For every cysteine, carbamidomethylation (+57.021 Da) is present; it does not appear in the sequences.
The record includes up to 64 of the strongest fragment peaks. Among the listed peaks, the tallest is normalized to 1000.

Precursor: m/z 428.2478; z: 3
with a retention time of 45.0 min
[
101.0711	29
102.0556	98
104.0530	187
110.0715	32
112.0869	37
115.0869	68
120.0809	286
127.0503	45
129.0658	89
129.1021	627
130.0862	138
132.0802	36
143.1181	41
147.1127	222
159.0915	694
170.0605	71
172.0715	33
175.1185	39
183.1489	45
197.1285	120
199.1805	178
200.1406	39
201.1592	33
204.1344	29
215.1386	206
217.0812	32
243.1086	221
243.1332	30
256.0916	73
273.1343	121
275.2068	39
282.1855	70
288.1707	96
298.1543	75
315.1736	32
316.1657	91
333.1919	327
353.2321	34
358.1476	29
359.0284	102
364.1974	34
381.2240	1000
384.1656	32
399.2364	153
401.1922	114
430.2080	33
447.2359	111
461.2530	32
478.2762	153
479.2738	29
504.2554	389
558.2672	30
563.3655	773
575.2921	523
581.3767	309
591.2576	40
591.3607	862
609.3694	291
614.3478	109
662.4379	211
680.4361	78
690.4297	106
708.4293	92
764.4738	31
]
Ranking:
#1 EIRPLVAGNWK: very strong, 99%
Modified residues: none; Formula: C59H95N17O15; Theoretical neutral mass: 1281.7194 Da; Intensity explained: 66%; Backbone bonds with an ion: 8 of 10; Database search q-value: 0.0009
Matched peaks:
int AG-28	101.0711
a1	102.0556
imm R-17	112.0869
int AG	129.0658
y1-18	129.1021
y1-17	130.0862
y1	147.1127
imm W	159.0915
int GN	172.0715
a2	215.1386
int AGN	243.1086
b2	243.1332
y2-17	316.1657
y2	333.1919
int GNW	358.1476
b3-18	381.2240
b3	399.2364
y3-17	430.2080
y3	447.2359
b4-18	478.2762
y4	504.2554
y5-17	558.2672
y5	575.2921
a5	581.3767
b5-18	591.3607
b5	609.3694
b6-18	690.4297

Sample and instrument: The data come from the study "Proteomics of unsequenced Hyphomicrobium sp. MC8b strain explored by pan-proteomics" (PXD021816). Species: Hyphomicrobium sp. MC8b. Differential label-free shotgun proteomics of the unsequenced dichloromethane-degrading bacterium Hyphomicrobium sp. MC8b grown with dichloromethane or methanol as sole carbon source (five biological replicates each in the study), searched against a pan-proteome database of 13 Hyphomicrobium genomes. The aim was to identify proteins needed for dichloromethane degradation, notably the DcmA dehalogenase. Sample details: strain: MC8b; material: cells; medium: mineral minimal medium; time: exponential phase; genome: PRJEB40967. Digestion: trypsin. The instrument in this experiment was Q Exactive HF.